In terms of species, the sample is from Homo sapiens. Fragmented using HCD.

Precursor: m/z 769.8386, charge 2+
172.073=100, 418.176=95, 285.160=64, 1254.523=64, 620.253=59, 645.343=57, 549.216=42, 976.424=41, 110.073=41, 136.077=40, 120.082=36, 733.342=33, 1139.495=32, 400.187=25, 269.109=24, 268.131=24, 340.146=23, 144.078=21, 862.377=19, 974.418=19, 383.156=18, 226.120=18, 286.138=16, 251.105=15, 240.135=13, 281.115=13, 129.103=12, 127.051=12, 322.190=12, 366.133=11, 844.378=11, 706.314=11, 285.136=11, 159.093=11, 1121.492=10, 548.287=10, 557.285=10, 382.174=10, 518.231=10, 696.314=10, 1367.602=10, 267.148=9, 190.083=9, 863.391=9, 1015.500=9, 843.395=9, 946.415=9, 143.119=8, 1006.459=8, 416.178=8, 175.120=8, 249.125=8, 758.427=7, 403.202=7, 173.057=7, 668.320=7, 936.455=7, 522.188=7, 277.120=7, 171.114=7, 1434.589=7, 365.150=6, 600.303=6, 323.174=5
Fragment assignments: 281.115 (y2 +FD), 418.176 (y3 +H), 549.216 (y4 +M), 620.253 (y5 +A), 733.342 (y6 +L), 862.377 (y7 +E), 976.424 (y8 +N), 1139.495 (y9 +Y), 1254.523 (y10 +D), 1367.602 (y11 +L), 172.073 (b2 +NG), 285.160 (b3 +L), 400.187 (b4 +D), 1121.492 (b10), 844.378 (y7-H2O), 267.148 (b3-H2O), 268.131 (b3-NH3), 382.174 (b4-H2O), 383.156 (b4-NH3), 144.078 (a2), 143.119 (GL-CO internal), 171.114 (GL internal), 269.109 (MH internal), 285.136 (HF internal), 340.146 (AMH internal), 416.178 (MHF internal), 522.188 (DYNE internal), 110.073 (Imm-H), 120.082 (Imm-F), 136.077 (Imm-Y)
Matches:
1. NGLDYNELAMHFD	0.99
PTMs: none; Elemental formula: C67H95N17O23S; Calculated monoisotopic mass: 1537.6507 Da; Matched intensity: 70%; Backbone bonds with an ion: 10 of 12; Precursor neutral mass: 1537.663 Da; Stretches of unproven order: N1-G2, F12-D13